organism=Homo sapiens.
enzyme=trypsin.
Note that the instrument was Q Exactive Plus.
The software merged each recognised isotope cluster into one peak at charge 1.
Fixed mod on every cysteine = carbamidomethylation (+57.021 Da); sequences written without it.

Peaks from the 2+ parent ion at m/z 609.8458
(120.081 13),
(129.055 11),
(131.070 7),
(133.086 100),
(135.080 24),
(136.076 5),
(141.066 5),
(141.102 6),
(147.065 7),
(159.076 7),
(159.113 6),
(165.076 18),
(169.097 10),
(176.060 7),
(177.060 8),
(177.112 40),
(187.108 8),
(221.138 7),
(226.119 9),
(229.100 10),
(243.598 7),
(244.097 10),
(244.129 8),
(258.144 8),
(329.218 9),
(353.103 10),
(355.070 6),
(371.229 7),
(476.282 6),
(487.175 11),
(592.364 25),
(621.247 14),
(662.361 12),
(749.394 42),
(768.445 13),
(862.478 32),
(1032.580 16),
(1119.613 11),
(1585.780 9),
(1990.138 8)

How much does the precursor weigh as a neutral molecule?
With 1.00728 as the proton mass, (m/z − 1.00728) × 2 = 1217.677 Da.

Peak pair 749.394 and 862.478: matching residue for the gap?
They sit 113.084 apart, and that matches leucine or isoleucine (L/I) (residue mass 113.084).

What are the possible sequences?
  VSGLLSWTLSR [99%]

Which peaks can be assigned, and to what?
159.113 = a2, 169.097 = b2-H2O, 187.108 = b2, 226.119 = b3-H2O, 244.129 = b3, 258.144 = int. SGL, 371.229 = int. SGLL, 476.282 = y4, 662.361 = y5, 749.394 = y6, 862.478 = y7, 1032.580 = y9, 1119.613 = y10

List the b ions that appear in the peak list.
b2 and b3.

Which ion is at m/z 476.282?
Identity of m/z 476.282: y4 - the last 4 residues (TLSR), charge 1+.

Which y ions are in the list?
y4, y5, y6, y7, y9 and y10.